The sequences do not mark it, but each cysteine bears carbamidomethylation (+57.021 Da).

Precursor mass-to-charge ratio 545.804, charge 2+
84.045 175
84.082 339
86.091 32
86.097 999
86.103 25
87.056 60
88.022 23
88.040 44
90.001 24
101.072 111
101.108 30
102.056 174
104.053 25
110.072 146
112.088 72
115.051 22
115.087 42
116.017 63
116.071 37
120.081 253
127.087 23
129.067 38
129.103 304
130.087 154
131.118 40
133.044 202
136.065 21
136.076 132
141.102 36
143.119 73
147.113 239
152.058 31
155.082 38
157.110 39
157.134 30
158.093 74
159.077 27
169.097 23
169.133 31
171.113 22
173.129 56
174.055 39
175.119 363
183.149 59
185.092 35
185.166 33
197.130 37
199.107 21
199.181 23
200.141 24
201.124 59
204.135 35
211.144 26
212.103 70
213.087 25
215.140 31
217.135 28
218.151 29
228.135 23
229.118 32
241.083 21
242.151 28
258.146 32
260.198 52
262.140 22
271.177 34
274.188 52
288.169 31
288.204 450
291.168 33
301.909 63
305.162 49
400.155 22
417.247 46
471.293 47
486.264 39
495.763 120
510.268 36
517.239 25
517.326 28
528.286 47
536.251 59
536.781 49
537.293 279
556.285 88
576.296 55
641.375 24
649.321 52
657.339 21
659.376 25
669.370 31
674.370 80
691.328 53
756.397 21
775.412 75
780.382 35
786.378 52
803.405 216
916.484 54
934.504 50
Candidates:
* RFQLEELR - 0.98
Formula: C48H79N15O14
Monoisotopic mass: 1089.5931 Da
Cleavages seen: 5 of 7
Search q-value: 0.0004
Measured neutral mass: 1089.593 Da
Peak identities: 84.045 -> imm E-H2O, 86.097 -> imm L/I, 101.072 -> imm Q, 102.056 -> imm E, 112.088 -> imm R-NH3, 120.081 -> imm F, 157.110 -> y1-H2O, 158.093 -> y1-NH3, 175.119 -> y1, 271.177 -> y2-NH3, 288.204 -> y2, 417.247 -> y3, 528.286 -> b4-NH3, 537.293 -> p-NH3^2, 657.339 -> b5-NH3, 659.376 -> y5, 674.370 -> b5, 775.412 -> a6, 786.378 -> b6-NH3, 803.405 -> b6, 916.484 -> b7, 934.504 -> y7

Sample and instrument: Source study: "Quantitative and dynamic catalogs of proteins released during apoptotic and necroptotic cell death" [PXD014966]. Sample from Homo sapiens. Enzyme: trypsin. MS/MS fragmentation: HCD.